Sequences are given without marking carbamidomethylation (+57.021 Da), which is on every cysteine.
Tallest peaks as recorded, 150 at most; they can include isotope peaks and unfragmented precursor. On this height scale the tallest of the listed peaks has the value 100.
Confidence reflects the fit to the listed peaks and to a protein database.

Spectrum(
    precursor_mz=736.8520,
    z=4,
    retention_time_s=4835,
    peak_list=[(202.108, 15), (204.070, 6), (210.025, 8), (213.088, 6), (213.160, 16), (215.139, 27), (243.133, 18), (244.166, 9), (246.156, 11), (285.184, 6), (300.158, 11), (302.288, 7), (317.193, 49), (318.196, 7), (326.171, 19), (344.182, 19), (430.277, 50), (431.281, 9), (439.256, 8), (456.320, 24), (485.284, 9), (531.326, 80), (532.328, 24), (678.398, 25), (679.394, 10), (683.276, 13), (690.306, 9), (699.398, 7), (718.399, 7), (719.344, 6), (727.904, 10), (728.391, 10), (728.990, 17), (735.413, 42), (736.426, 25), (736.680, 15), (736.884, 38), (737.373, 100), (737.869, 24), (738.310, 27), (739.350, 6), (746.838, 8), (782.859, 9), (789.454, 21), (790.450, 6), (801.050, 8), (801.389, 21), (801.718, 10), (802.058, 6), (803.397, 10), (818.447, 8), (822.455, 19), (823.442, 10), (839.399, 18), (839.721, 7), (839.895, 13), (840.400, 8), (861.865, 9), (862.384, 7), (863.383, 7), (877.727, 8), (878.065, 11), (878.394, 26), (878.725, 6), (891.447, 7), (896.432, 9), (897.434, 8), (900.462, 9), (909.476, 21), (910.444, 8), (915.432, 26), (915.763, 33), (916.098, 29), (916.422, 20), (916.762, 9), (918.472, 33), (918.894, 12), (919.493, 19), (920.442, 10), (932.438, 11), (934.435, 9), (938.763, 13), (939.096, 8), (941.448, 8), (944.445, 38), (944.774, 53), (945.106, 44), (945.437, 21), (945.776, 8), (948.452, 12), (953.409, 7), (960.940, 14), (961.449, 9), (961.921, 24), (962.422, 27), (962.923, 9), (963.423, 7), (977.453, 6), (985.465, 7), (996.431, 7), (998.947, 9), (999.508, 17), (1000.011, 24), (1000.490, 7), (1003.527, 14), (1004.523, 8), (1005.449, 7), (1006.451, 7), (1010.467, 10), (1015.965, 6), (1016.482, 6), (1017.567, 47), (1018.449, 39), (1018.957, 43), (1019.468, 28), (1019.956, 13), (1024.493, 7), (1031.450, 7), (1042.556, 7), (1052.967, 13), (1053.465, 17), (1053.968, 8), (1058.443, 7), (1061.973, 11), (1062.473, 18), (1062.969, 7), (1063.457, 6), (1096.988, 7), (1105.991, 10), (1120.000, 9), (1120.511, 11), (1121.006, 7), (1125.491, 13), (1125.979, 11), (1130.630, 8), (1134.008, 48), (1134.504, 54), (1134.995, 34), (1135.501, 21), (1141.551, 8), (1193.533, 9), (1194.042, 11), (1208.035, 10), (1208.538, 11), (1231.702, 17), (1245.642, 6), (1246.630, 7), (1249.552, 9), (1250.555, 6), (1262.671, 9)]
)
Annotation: y2 (246.156), y3 (317.193), y3 isotope (318.196), y4 (430.277), y4 isotope (431.281), y5 (531.326), y5 isotope (532.328), y6 (678.398), y7-NH3 (718.399), y20³⁺ (801.050), y20³⁺ isotope (801.389), y20³⁺ 2nd isotope (801.718), y20³⁺ 3rd isotope (802.058), y8 (822.455), b13²⁺ (839.399), b13²⁺ isotope (839.895), b13²⁺ 2nd isotope (840.400), y22³⁺ (877.727), y22³⁺ isotope (878.065), y22³⁺ 2nd isotope (878.394), y22³⁺ 3rd isotope (878.725), b14²⁺ (896.432), y9 (909.476), y23³⁺ (915.432), y23³⁺ isotope (915.763), y23³⁺ 2nd isotope (916.098), y24³⁺ (944.445), y24³⁺ isotope (944.774), y24³⁺ 2nd isotope (945.106), y24³⁺ 3rd isotope (945.437), b15²⁺ (960.940), b15²⁺ isotope (961.449), b16²⁺ (1018.449), b16²⁺ isotope (1018.957), b16²⁺ 2nd isotope (1019.468), y10 (1024.493), b17-H2O²⁺ (1052.967), b17-H2O²⁺ isotope (1053.465), b17-H2O²⁺ 2nd isotope (1053.968), b17²⁺ (1061.973), b17²⁺ isotope (1062.473), b17²⁺ 2nd isotope (1062.969), b18-NH3²⁺ (1096.988), b19-NH3²⁺ (1125.491), b19²⁺ (1134.008), b19²⁺ isotope (1134.504), b21-NH3²⁺ (1249.552)
Best match: LSLDDERFPWRFDNEDSSGFTIAAR
Match confidence: 99%
Modified residues: none
Formula: C130H190N36O43
Theoretical neutral mass: 2943.3787 Da
Precursor error: +0.0 ppm
Matched intensity: 43%
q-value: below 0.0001
Protein match: Uncharacterized protein (Esi_0097_0002, D7G995)
Position in protein: 81-105
Protein's organism: Ectocarpus siliculosus
Further peaks fit a co-eluting peptide: LETIVEFADPIVK [z=2] - b2 (243.133), b3 (344.182), y4 (456.320), y7 (789.454), y9 (1017.567)

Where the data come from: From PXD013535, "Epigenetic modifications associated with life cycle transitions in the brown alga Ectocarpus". The biological source of the sample is Ectocarpus siliculosus. Sample details: strain: Ec32; material: histones from isolated nuclei; extract: acid-extracted histones, SDS-PAGE gel band, protease digest. For digestion, trypsin was used. MS/MS on Q Exactive HF-X, fragmentation by HCD.